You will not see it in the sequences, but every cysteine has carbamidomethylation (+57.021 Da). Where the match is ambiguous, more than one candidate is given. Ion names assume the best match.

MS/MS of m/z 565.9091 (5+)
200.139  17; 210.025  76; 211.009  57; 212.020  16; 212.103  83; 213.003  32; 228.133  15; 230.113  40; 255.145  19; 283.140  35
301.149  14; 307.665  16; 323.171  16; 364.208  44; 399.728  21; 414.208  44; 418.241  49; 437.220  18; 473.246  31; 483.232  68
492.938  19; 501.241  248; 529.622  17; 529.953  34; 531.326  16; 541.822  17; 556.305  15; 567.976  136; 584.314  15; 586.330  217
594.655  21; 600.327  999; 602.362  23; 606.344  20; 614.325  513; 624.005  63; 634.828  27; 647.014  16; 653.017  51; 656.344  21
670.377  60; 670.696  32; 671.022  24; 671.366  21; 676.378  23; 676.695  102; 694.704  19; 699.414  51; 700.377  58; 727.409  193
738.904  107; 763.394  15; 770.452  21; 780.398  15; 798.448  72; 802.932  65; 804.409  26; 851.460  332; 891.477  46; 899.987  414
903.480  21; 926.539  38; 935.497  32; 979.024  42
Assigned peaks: 418.241 (y4), 531.326 (y5 +I), 602.362 (y6 +A), 926.539 (y10), 541.822 (y11++ +R), 606.344 (y12++ +E), 670.377 (y13++ +Q), 738.904 (y14++ +H), 492.938 (y14+++), 802.932 (y15++ +Q), 851.460 (y16++ +P), 567.976 (y16+++), 899.987 (y17++ +P), 600.327 (y17+++), 935.497 (y18++ +A), 624.005 (y18+++), 979.024 (y19++ +S), 653.017 (y19+++), 676.695 (y20+++ +A), 700.377 (y21+++ +A), 414.208 (b4), 501.241 (b5 +S), 614.325 (b6 +I), 307.665 (b6++), 727.409 (b7 +L), 364.208 (b7++), 798.448 (b8 +A), 399.728 (b8++), 891.477 (y17-NH3++), 483.232 (b5-H2O), 473.246 (a5), 586.330 (a6), 699.414 (a7), 770.452 (a8), 212.103 (int. AAS-H2O), 228.133 (int. GAV), 230.113 (int. AAS), 301.149 (int. AASA), 323.171 (int. PPQ)
Shortlist:
* RGAESILAASAPPQHQERPGAVAIGSVR, confident
Calculated monoisotopic mass: 2824.5056 Da; Mass error: +1.2 ppm; Explained intensity: 87%; Cleavages seen: 18 of 27; Protein: Ataxin-2-like protein (Atxn2l, Q7TQH0); Observed mass: 2824.509 Da; Stretches of unproven order: R1-E4, P19-V22, G25-R28

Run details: Sample species: Mus musculus. Recorded for this sample: material: embryonic stem cells; genotype: Usp7 knockout; treatment: anti-USP7 immunoprecipitation; extract: USP7 immunoprecipitate. Proteolysis was carried out with trypsin. The measurements were made on Q Exactive Plus.